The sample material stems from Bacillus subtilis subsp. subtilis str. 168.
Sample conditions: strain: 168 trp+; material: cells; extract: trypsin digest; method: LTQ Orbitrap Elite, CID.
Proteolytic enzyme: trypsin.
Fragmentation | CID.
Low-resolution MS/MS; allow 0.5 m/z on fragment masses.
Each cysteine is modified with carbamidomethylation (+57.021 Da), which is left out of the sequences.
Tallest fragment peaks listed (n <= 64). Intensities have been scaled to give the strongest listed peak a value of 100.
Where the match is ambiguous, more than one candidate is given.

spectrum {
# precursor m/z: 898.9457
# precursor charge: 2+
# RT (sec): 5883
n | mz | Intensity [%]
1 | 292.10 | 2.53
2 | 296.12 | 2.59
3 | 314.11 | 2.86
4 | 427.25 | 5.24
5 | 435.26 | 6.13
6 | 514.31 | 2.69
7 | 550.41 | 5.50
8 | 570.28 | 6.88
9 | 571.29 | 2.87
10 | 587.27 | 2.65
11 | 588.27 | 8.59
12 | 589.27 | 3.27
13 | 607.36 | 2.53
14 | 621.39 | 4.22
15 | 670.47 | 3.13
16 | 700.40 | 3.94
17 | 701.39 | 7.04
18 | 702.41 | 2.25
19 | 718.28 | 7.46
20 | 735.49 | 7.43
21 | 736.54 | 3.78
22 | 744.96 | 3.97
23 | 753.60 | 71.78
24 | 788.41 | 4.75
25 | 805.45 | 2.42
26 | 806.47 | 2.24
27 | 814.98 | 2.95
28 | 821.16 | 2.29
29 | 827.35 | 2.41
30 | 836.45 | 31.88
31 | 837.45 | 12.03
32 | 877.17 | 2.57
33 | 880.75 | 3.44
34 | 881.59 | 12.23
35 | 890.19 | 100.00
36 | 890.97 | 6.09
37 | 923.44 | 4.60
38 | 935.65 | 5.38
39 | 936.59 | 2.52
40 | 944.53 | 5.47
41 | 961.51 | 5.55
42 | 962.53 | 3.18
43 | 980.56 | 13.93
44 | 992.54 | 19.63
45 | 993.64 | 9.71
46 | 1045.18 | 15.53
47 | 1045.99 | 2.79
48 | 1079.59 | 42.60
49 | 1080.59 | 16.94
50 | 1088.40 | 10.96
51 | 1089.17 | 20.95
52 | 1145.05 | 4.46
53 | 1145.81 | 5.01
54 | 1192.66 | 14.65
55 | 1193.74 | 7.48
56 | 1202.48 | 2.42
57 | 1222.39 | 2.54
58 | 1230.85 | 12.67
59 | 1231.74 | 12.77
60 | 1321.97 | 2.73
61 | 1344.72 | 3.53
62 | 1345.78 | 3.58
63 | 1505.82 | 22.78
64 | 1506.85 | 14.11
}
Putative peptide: QYPSEISGVTNADFLR
Posterior probability: 99%
Precursor error: +1.5 ppm
Backbone bonds with an ion: 10 of 15
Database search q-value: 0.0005
Protein match: Vegetative protein 296 (sufC, P80866)
Residues: 89-104
Taxon: Bacillus subtilis
Measured neutral mass: 1795.877 Da
Specificity: one end was not made by the enzyme
Order taken from the database: Q1-Y2, P3-E5, F14-R16
Annotated peaks: 292.10 b2 | 435.26 y3 | 550.41 y4 | 587.27 b5-18 | 588.27 b5-17 | 589.27 b5-17 isotope | 621.39 y5 | 700.40 b6-18 | 701.39 b6-17 | 702.41 b6-17 isotope | 735.49 y6 | 736.54 y6 isotope | 753.60 y14^2 | 788.41 b7-17 | 805.45 b7 | 836.45 y7 | 837.45 y7 isotope | 890.19 parent-18^2 | 935.65 y8 | 936.59 y8 isotope | 944.53 b9-17 | 961.51 b9 | 962.53 b9 isotope | 992.54 y9 | 993.64 y9 isotope | 1079.59 y10 | 1080.59 y10 isotope | 1192.66 y11 | 1193.74 y11 isotope | 1344.72 b13-18 | 1505.82 y14 | 1506.85 y14 isotope